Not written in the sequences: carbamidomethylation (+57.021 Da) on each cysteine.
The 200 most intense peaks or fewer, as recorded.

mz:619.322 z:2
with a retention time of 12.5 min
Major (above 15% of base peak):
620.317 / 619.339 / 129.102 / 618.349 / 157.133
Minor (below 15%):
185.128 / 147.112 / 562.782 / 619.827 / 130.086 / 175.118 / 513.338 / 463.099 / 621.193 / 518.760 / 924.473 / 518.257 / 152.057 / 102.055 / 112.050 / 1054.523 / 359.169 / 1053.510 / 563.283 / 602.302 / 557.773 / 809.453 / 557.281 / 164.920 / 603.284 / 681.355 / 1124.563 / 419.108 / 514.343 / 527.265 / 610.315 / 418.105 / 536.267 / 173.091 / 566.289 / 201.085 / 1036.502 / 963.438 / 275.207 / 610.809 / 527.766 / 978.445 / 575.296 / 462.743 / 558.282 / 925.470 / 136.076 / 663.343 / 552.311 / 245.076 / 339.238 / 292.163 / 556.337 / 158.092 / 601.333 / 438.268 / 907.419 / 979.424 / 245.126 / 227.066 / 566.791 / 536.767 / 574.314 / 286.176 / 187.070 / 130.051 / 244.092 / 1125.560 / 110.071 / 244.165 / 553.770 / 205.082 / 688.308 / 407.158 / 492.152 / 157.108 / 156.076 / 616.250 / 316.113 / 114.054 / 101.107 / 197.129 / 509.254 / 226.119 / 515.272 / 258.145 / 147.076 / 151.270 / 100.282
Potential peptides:
  LAEDKENYKK (confidence 0.99)
Molecular formula: C54H88N14O19
Calculated monoisotopic mass: 1236.6350 Da
Stretches of unproven order: none
Marked peaks:
147.11  y(1)
275.21  y(2)
438.27  y(3)
552.31  y(4)
681.36  y(5)
809.45  y(6)
924.47  y(7)
462.74  y(7)(2+)
1053.51  y(8)
527.27  y(8)(2+)
1124.56  y(9)
562.78  y(9)(2+)
185.13  b(2)
963.44  b(8)
129.10  y(1)-H2O
130.09  y(1)-NH3
663.34  y(5)-H2O
1036.50  y(8)-NH3
518.26  y(8)-H2O(2+)
553.77  y(9)-H2O(2+)
157.13  a(2)
286.18  a(3)
610.32  p-H2O(2+)
610.81  p-NH3(2+)
173.09  internal-AE-CO
201.09  internal-AE
227.07  internal-ED-H2O
244.09  internal-EN
245.08  internal-ED
258.15  internal-KE
292.16  internal-YK
316.11  internal-AED
407.16  internal-ENY
101.11  imm K
102.06  imm E
136.08  imm Y
518.76  y(8)-H2O(2+) iso1
527.77  y(8)(2+) iso1
563.28  y(9)(2+) iso1
925.47  y(7) iso1
1125.56  y(9) iso1

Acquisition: Taxon: Homo sapiens. Conditions of this sample: run type: fraction series; strain: HCCLM3; material: cells; health: hepatocellular carcinoma; method: Q Exactive, data-dependent LC-MS/MS. Note that fragmentation was by HCD.